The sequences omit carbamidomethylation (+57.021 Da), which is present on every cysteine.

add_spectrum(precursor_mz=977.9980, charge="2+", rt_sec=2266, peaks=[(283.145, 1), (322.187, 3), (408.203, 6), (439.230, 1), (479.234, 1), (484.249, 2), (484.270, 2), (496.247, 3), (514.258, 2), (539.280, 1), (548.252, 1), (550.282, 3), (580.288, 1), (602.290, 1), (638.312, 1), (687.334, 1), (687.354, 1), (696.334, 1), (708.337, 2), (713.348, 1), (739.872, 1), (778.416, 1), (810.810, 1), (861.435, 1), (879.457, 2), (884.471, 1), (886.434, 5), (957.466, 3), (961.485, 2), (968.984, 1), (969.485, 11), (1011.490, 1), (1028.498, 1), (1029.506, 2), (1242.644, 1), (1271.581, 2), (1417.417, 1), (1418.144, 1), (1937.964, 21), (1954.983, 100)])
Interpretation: QAAAAATQTIAAAQHAASSSK
Probability correct: 90%
Modified residues: none | Elemental formula: C80H135N27O30 | Monoisotopic mass: 1953.9868 Da | Error: -2.7 ppm | Precursor neutral mass: 1953.981 Da | Residues whose order the peaks leave open: Q1-A6, T7-Q8, T9-I10, A13-Q14, S20-K21
Peak assignments: 408.203 y4 | 479.234 y10^2+ | 484.249 b6 | 550.282 y6 | 687.334 y7 | 696.334 b8-NH3 | 713.348 b8 | 861.435 b19^2+ | 886.434 y9 | 957.466 y10 | 968.984 precursor-H2O^2+ | 969.485 precursor-NH3^2+ | 1011.490 y11-NH3 | 1028.498 y11 | 1029.506 y11 iso1 | 1242.644 y13 | 1954.983 precursor

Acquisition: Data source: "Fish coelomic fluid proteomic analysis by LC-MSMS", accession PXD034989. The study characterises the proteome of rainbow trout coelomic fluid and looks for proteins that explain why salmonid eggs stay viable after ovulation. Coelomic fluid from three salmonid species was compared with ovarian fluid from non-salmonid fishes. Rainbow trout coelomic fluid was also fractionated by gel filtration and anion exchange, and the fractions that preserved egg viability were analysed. The digesting enzyme was trypsin. Spectra from timsTOF Pro.